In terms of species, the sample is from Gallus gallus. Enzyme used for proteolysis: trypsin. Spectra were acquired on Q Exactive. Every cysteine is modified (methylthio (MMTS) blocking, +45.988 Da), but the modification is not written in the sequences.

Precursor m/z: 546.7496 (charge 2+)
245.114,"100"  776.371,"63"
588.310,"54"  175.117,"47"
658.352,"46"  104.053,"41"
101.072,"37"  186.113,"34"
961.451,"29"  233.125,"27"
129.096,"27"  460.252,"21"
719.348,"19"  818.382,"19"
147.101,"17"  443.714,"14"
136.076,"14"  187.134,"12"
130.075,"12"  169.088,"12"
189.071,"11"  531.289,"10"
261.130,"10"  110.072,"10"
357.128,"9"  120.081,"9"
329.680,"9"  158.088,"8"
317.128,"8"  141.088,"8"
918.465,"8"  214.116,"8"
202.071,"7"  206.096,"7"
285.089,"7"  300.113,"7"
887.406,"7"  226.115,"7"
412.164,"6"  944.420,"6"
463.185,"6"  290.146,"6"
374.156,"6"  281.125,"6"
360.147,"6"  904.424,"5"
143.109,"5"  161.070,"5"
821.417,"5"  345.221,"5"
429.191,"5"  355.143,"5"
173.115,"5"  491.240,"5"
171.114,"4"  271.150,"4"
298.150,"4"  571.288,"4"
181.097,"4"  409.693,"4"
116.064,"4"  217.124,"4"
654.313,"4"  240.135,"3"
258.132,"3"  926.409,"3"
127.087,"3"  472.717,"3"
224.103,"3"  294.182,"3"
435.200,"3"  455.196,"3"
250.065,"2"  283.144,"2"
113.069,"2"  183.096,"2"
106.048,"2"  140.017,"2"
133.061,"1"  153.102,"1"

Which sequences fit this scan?
MGQGMGAGIDR
ID confidence: very strong

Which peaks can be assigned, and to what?
776.37 y8, 588.31 y6, 175.12 y1, 104.05 immonium M, 101.07 immonium Q, 961.45 y10, 460.25 y4, 719.35 y7, 443.71 y9-H2O 2+, 189.07 b2, 531.29 y5, 317.13 b3, 887.41 y9-NH3, 944.42 y10-NH3, 290.15 y2, 904.42 y9, 571.29 y6-NH3, 472.72 y10-NH3 2+

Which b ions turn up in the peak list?
b2 and b3.

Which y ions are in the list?
y1, y2, y4, y5, y6, y7, y8, y9 and y10.

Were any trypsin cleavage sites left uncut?
Zero missed sites.